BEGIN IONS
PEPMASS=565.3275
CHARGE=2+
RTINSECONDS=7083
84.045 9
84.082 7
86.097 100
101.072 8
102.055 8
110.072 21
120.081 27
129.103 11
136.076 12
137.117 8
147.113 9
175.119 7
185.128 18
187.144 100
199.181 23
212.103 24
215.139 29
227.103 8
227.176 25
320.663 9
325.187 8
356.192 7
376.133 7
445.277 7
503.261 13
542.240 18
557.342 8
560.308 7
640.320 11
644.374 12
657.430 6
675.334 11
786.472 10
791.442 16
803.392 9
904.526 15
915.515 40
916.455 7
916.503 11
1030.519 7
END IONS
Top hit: TIEELVNALK 99%
Molecular formula: C50H88N12O17
Monoisotopic mass: 1128.6390 Da
Precursor error: +1.2 ppm
Intensity explained: 51%
Backbone bonds with an ion: 5 of 9
Protein match: CIN85 and CD2AP related, isoform J (cindr, A0A0B4KI34)
Location: 909-918
Taxon: Drosophila melanogaster
Interpreted peaks:
E-H2O immonium	84.05
K-NH3 immonium	84.08
L/I immonium	86.10
E immonium	102.06
y1-H2O	129.10
y1	147.11
int. AL	185.13
a2	187.14
b2	215.14
y4	445.28
y6	657.43
y7	786.47
y8	915.52

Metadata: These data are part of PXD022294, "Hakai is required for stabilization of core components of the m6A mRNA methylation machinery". The biological material was derived from Drosophila melanogaster. Enzyme: trypsin. The instrument in this experiment was Q Exactive Plus; ions were fragmented by HCD.